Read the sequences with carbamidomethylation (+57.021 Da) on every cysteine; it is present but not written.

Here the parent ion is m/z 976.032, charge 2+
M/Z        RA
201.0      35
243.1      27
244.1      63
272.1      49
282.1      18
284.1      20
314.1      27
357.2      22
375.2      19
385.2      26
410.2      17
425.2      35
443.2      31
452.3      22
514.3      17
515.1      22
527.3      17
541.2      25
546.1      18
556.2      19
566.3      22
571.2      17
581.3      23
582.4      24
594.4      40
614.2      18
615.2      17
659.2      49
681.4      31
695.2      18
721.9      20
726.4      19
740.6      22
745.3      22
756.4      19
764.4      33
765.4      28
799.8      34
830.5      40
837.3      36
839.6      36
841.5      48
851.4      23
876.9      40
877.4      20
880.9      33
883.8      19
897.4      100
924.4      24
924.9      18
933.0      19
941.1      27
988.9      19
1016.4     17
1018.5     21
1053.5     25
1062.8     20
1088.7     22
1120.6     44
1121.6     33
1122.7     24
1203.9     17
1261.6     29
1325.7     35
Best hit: ELAEAIGM(+15.99)PVSPALQAIPK (prob. 0.99)
PTMs: oxidation on M8
Bond coverage: 10 of 18
Protein: NAD(P)H-quinone oxidoreductase subunit K (ndhK, Q10YT4)
Protein positions: 216-234
Organism: Trichodesmium erythraeum
Measured neutral mass: 1950.049 Da
Order taken from the database: E1-L2, I6-M8, P9-V10, P12-L14, Q15-A16, P18-K19
Identified fragments:
| m/z | ion |
|---|---|
| 244.1 | y2+ |
| 1120.6 | y11+ |
| 837.3 | y8+ |
| 425.2 | b4-H2O+ |
| 1121.6 | y11+ iso1 |
| 443.2 | b4+ |
| 243.1 | b2+ |
| 314.1 | b3+ |
| 924.4 | y9+ |
| 357.2 | y3+ |
| 556.2 | y5+ |
| 514.3 | b5+ |
| 410.2 | y4-H2O+ |

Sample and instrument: organism=Trichodesmium erythraeum IMS101. Sample details: strain: IMS101. Protease used: trypsin. Data acquired on Orbitrap Fusion. Fragment tolerance: 0.5 m/z.